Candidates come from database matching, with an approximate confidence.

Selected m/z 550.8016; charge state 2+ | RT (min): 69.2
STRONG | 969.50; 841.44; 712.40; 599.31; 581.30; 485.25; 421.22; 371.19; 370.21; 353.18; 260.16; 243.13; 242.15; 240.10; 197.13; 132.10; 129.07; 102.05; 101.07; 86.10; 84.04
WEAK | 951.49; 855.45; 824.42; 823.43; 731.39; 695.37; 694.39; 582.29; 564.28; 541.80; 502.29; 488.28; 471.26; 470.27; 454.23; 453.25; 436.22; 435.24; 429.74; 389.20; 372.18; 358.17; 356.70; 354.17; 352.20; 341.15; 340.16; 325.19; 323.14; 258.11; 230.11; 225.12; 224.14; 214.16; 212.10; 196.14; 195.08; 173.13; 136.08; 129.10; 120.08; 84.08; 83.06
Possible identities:
- QLQTQLEQL	0.99
Calculated mass: 1099.5873 Da; Error: +1.2 ppm; Matched intensity: 76%; Bonds covered: 7 of 8; From protein: Protein Hook homolog 3 (HOOK3, Q86VS8); Measured neutral mass: 1099.589 Da; Order not shown by the fragments: Q1-L2
Peak assignments: [(84.04, "imm. E-H2O"), (86.10, "imm. L/I"), (101.07, "a(1)"), (102.05, "imm. E"), (132.10, "y(1)"), (212.10, "QT-H2O internal"), (214.16, "a(2)"), (224.14, "b(2)-H2O"), (225.12, "b(2)-NH3"), (230.11, "QT internal"), (240.10, "EQ-H2O internal"), (242.15, "b(2)"), (243.13, "y(2)-NH3"), (258.11, "EQ internal"), (260.16, "y(2)"), (340.16, "QTQ-H2O internal"), (352.20, "b(3)-H2O"), (353.18, "b(3)-NH3"), (358.17, "QTQ internal"), (370.21, "b(3)"), (371.19, "y(3)-H2O"), (372.18, "y(3)-NH3"), (389.20, "y(3)"), (453.25, "b(4)-H2O"), (454.23, "b(4)-NH3"), (471.26, "b(4)"), (502.29, "y(4)"), (541.80, "precursor-H2O^2"), (581.30, "b(5)-H2O"), (582.29, "b(5)-NH3"), (599.31, "b(5)"), (694.39, "b(6)-H2O"), (695.37, "b(6)-NH3"), (712.40, "b(6)"), (731.39, "y(6)"), (823.43, "b(7)-H2O"), (824.42, "b(7)-NH3"), (841.44, "b(7)"), (951.49, "b(8)-H2O"), (969.50, "b(8)")]

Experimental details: organism=Homo sapiens. Sample conditions: run type: fraction series; strain: SK-N-MC expressing HLA-A*02:01; material: cells; health: Ewing sarcoma; treatment: interferon gamma; dose: 100 IU/mL; time: 24 h; extract: HLA class I peptides (bb7.2 immunoprecipitation); fraction: 9. No protease was used to prepare these peptides. Fragmentation by HCD; spectra measured on Orbitrap Fusion.